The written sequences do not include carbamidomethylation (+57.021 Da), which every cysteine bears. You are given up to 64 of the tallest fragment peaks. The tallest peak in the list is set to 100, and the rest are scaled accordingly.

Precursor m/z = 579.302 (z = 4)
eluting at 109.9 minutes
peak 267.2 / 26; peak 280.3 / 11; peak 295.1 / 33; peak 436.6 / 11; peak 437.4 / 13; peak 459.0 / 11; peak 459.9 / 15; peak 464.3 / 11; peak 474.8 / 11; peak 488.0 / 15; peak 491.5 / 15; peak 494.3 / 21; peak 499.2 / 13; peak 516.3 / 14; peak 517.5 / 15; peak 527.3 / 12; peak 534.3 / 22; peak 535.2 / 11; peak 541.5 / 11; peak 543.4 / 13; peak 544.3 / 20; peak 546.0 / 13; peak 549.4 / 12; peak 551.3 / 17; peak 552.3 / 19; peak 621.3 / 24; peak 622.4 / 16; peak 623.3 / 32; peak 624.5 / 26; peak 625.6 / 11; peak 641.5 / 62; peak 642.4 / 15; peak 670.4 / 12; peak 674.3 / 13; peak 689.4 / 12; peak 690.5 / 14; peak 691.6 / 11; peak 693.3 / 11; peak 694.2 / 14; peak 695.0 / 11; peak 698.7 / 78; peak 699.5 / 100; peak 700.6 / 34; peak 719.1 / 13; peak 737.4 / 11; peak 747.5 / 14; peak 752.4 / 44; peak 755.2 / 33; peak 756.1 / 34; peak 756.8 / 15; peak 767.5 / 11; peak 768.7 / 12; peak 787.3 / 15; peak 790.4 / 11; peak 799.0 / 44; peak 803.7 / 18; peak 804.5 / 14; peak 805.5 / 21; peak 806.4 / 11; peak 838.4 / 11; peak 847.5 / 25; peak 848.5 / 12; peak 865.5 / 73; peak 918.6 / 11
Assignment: SQK[Label:2H(4)]ADSPSIDYAELLQHFEK[Label:2H(4)]
Chance of being right: 99%
Modified residues: a SILAC label on K3 and a SILAC label on K20
Calculated mass: 2313.1729 Da
Protein match: Protein VAC14 homolog (VAC14, Q08AM6)
Organism: Homo sapiens
Measured neutral mass: 2313.179 Da
Order not fixed by the main ion series: S1-D5, S8-D10, Y11-F18, E19-K20
Annotated peaks: 280.3: y2, 641.5: y10++, 799.0: y13++, 847.5: y14++, 534.3: b5, 621.3: b6, 517.5: b10++, 516.3: b5-H2O, 459.9: b9++ or y7++, 698.7: b13++ or y11++, 755.2: b14++ or y12++, 805.5: y6 or b8, 918.6: y7 or b9

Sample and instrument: Organism: Homo sapiens. Proteins were cut into peptides with trypsin. Spectra were recorded on LTQ Orbitrap Velos using CID fragmentation. The fragment scans are low resolution (about ±0.5 m/z).